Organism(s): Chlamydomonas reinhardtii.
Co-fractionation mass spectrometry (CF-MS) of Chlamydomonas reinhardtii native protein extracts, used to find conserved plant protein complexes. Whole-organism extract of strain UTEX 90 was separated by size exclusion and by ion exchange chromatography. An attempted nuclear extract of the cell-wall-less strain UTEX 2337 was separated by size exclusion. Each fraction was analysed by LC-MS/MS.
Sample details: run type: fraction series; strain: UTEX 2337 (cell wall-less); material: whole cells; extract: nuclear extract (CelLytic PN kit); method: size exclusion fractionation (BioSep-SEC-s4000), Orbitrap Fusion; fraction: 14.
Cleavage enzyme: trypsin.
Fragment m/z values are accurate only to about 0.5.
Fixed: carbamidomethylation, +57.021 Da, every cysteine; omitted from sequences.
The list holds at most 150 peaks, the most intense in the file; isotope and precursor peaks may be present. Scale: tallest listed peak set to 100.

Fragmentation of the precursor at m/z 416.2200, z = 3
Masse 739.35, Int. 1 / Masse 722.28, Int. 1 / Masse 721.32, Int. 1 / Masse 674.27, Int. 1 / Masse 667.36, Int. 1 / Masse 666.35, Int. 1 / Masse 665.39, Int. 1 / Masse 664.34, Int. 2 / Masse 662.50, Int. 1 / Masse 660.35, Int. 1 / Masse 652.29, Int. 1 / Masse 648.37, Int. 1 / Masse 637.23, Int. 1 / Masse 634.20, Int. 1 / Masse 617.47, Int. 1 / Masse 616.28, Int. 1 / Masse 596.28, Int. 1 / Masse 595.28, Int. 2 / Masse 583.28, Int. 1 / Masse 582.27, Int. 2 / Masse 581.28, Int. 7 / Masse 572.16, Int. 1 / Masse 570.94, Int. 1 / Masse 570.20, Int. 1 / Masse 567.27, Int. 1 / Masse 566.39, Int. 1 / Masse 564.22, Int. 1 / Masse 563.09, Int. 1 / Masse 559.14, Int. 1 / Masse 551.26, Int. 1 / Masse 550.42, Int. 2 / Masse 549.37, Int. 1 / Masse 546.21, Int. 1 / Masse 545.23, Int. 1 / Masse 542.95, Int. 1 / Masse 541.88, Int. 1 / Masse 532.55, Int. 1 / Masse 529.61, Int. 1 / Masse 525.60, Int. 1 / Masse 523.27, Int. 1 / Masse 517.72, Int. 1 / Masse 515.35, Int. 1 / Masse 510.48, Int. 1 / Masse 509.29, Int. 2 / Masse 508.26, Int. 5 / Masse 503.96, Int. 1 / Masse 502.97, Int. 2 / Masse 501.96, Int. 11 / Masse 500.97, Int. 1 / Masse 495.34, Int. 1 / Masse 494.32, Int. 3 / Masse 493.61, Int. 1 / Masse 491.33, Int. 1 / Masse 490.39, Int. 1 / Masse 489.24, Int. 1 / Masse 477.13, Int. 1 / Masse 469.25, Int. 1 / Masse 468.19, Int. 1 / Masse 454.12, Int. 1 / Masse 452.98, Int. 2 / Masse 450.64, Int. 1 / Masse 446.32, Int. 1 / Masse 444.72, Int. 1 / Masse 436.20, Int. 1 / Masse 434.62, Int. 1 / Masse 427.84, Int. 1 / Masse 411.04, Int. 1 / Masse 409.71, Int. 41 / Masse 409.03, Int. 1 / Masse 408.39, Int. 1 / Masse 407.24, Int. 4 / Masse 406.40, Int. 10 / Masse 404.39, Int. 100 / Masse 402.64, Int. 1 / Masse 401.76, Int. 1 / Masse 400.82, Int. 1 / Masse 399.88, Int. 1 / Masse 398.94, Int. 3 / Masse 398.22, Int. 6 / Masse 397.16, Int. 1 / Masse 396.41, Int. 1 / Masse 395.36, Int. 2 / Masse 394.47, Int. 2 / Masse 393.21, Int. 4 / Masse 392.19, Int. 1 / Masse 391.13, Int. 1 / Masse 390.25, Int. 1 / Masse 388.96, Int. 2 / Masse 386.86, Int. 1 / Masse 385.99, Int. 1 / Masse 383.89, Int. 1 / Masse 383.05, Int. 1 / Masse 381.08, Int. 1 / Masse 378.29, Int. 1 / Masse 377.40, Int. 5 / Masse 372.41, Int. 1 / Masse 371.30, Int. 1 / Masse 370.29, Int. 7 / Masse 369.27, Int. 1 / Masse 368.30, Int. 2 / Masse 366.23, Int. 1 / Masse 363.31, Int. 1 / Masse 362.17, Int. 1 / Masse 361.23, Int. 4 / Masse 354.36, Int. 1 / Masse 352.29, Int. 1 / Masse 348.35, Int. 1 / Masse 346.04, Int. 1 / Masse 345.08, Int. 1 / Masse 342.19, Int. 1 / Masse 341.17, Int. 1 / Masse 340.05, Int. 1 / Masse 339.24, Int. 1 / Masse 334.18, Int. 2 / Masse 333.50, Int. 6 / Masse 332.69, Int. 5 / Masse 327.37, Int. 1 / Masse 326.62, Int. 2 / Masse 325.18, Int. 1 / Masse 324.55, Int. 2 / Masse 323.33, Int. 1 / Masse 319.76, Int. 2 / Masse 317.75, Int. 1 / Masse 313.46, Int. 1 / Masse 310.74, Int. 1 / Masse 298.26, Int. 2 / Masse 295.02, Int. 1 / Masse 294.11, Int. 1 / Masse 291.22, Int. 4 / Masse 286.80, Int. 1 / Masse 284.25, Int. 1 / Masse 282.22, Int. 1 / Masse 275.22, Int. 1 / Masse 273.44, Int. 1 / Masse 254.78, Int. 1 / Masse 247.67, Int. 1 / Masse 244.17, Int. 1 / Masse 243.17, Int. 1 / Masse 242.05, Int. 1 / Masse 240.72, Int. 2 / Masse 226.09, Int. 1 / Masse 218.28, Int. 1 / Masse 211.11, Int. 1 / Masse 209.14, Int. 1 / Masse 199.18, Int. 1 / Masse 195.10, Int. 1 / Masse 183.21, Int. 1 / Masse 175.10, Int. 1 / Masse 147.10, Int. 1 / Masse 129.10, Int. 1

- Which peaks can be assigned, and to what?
  370.29: y7++ | 581.28: y5 | 508.26: b5 | 377.40: b8++ | 361.23: y7-H2O++ | 291.22: y5++ | 393.21: y3 | 494.32: y4 | 368.30: b8-H2O++ | 298.26: b6++ | 582.27: y5 13C | 509.29: b5 13C | 495.34: y4 13C

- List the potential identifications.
  GHTLVSASTVM(ox)K
Confidence: confident
Not ruled out: none found

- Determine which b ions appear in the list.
  b5, b6 and b8.